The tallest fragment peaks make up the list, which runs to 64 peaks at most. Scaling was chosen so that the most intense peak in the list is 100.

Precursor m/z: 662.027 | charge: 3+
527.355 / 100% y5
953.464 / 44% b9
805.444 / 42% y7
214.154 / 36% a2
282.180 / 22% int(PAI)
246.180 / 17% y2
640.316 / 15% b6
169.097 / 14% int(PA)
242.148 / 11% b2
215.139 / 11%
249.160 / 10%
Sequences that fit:
1. [Carbamidomethyl]-ALGGHFQGQLIYDPAIVK (35%)
Neutral mass: 1983.059 Da

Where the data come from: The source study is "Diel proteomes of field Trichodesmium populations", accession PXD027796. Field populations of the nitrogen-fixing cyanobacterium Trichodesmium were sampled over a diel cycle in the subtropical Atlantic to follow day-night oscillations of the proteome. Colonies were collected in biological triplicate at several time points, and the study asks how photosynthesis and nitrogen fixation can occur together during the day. The sample: organism: Trichodesmium; material: colonies of mixed morphology; setting: open ocean surface, subtropical Atlantic; extract: SDS protein extract, tryptic digest. The peptides come from proteins digested with trypsin. Instrument: Q Exactive HF.